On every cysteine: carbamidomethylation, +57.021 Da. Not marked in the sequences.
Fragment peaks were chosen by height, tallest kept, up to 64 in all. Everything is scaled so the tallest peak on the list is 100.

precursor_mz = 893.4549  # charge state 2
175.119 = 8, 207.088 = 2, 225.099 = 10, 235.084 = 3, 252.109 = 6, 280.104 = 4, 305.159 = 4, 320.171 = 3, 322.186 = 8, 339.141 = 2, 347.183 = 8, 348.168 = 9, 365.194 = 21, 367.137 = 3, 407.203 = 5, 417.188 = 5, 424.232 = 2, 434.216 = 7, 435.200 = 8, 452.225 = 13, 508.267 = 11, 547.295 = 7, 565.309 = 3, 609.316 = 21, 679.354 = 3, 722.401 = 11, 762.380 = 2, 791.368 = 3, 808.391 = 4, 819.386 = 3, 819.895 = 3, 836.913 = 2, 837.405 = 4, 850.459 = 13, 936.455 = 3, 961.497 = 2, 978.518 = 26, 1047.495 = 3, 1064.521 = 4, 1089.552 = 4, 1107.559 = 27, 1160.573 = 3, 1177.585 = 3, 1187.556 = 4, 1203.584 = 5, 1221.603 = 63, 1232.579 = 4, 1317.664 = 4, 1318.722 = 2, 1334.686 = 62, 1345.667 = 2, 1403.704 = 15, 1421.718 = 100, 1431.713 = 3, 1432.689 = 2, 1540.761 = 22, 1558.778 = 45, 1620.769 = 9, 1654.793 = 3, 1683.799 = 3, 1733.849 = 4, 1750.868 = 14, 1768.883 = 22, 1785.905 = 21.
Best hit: LNHSLNEQQITWFR - confident
Mods: none
Elemental formula: C80H120N24O23
Precursor error: -0.3 ppm
Cleavages seen: 13 of 13
Protein: Aconitate hydratase, mitochondrial (LOC113494725, A0A7E5VL02)
Precursor neutral mass: 1784.895 Da
Marked peaks:
- y_1, 175.119
- internal HS-H2O, 207.088
- internal HS, 225.099
- internal NH, 252.109
- y_2-NH3, 305.159
- y_2, 322.186
- internal NHS, 339.141
- b_3-H2O, 347.183
- b_3-NH3, 348.168
- b_3, 365.194
- a_4, 424.232
- b_4-H2O, 434.216
- b_4-NH3, 435.200
- b_4, 452.225
- y_3, 508.267
- b_5-H2O, 547.295
- b_5, 565.309
- y_4, 609.316
- b_6, 679.354
- y_5, 722.401
- b_7-NH3, 791.368
- b_7, 808.391
- y_13²⁺, 836.913
- y_6, 850.459
- b_8, 936.455
- y_7-NH3, 961.497
- y_7, 978.518
- b_9-NH3, 1047.495
- b_9, 1064.521
- y_8-H2O, 1089.552
- y_8, 1107.559
- b_10-NH3, 1160.573
- y_9-H2O, 1203.584
- y_9, 1221.603
- y_10-NH3, 1317.664
- y_10, 1334.686
- y_11-H2O, 1403.704
- y_11, 1421.718
- y_12-H2O, 1540.761
- y_12, 1558.778
- parent, 1785.905

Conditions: Organisms in this study: Spodoptera frugiperda and Trichoplusia ni. Conditions of this sample: strain: High Five; material: cells; extract: tryptic peptides, high pH reversed-phase prefractionated; method: MaxQuant Andromeda peak list, HCD FTMS. The digesting enzyme was trypsin. Fragments with a clear isotope pattern were recalculated as singly charged ions.